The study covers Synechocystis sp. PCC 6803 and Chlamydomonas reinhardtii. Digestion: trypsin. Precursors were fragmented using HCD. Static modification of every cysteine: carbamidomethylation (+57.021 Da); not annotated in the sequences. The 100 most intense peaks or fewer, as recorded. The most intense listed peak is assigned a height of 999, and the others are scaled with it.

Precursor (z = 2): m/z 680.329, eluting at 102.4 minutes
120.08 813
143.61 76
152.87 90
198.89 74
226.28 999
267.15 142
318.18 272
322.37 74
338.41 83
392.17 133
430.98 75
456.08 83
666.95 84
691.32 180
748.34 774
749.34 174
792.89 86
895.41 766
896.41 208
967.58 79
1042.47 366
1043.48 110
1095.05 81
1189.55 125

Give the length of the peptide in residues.
It contains 12 residues.

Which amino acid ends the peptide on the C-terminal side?
Arginine (R)

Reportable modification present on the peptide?
No modifications to list.

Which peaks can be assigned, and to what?
120.08 -> immonium F, 748.34 -> y(7), 895.41 -> y(8), 1042.47 -> y(9), 318.18 -> b(3), 896.41 -> y(8)+i, 691.32 -> y(6), 749.34 -> y(7)+i, 392.17 -> y(3), 1189.55 -> y(10), 1043.48 -> y(9)+i

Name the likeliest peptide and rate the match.
- GLFFFGGIEGCR (99%)

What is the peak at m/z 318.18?
It is b(3) at m/z 318.18: the first 3 residues (GLF), charge 1+.

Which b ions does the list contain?
b3.

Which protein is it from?
3-hydroxyacyl-[acyl-carrier-protein] dehydratase (CHLRE_03g208050v5, A0A2K3DYV4, Chlamydomonas reinhardtii), residues 135 to 146.